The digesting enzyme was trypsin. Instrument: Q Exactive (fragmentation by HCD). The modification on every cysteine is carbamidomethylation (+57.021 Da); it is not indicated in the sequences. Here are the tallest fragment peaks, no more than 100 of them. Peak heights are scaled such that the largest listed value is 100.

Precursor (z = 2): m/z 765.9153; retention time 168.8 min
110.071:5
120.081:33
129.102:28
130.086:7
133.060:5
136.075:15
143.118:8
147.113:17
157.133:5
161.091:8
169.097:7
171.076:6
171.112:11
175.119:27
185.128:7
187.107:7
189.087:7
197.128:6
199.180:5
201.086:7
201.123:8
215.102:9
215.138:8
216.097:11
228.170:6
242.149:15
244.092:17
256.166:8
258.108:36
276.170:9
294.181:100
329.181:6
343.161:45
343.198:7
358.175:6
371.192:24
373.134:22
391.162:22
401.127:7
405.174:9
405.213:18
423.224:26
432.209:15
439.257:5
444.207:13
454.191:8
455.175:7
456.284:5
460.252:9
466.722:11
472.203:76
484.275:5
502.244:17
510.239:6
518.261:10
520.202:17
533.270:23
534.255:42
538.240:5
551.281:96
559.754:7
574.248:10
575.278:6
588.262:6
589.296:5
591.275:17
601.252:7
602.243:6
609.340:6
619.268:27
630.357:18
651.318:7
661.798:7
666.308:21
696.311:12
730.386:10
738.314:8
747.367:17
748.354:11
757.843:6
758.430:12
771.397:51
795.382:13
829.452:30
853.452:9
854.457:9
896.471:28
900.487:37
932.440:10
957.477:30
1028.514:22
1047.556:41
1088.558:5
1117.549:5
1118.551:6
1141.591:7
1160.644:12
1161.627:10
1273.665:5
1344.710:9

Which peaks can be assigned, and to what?
y1 +R (175.119); y4 +AVD (460.252); y6 +GL (630.357); y8 +AQ (829.452); y9 +A (900.487); y10 +F (1047.556); y11 +L (1160.644); b2 +IG (171.112); b3 +A (242.149); b4 +E (371.192); b5 +L (484.275); a2 (143.118); a4 (343.198); a5 (456.284); imm. F (120.081)

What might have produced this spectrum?
IGAELFAAQGLAVDR (0.99)

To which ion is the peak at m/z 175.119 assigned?
That's y1 at m/z 175.119, in other words the last residue (R), charge 1+.

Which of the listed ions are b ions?
b2, b3, b4 and b5.

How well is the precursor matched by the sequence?
Theoretical m/z 765.9174; mass error -2.7 ppm.